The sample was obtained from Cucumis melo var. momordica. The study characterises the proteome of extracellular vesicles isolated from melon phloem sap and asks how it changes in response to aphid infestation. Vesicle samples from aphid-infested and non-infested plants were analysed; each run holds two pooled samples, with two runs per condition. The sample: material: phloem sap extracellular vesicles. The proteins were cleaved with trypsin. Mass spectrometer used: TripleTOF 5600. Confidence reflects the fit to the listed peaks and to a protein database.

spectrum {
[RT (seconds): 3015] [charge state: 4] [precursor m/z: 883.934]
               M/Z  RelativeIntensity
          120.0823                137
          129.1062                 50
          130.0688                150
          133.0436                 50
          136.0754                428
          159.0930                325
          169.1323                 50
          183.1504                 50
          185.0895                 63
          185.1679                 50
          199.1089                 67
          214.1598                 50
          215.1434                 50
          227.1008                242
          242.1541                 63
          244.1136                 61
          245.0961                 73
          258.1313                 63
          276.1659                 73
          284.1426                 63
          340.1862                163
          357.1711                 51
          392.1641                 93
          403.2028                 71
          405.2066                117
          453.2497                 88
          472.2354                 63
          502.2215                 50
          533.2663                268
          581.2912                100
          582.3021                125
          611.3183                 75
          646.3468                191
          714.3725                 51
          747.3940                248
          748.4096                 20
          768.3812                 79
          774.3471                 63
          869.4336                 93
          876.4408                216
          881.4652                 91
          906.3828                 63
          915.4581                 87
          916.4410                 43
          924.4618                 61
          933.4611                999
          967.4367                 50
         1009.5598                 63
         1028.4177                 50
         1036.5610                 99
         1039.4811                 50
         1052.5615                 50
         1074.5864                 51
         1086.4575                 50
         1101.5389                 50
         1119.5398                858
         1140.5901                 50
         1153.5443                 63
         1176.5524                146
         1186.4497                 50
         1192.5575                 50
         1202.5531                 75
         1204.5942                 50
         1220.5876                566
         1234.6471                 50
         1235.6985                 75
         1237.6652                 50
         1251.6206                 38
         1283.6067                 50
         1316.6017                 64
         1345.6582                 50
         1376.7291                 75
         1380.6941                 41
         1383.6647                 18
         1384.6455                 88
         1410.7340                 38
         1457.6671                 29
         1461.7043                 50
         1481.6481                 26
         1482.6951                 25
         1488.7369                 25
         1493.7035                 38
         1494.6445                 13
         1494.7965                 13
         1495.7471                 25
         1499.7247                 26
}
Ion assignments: 276.1659 (y(2) +TR); 405.2066 (y(3) +E); 533.2663 (y(4) +Q); 646.3468 (y(5) +I); 747.3940 (y(6) +T); 876.4408 (y(7) +E); 933.4611 (y(8) +G); 1119.5398 (y(9) +W); 1220.5876 (y(10) +T); 258.1313 (y(4)-H2O^2); 915.4581 (y(8)-H2O); 916.4410 (y(8)-NH3); 1101.5389 (y(9)-H2O); 1384.6455 (b(25)-H2O^2); 199.1089 (int PE-CO); 227.1008 (int PE); 340.1862 (int IPE); 472.2354 (int ETIQ); 120.0823 (immonium F); 136.0754 (immonium Y); 159.0930 (immonium W)
ID: AGIPEILEGEIKTTYSFEGNYTWGETIQETR, probability 90%
Modifications: none | Molecular formula: C158H238N38O54 | Explained intensity: 58% | Protein: Agglutinin domain-containing protein (E5676_scaffold266G001170, A0A5A7TF97) | Protein positions: 362-392 | Precursor neutral mass: 3531.707 Da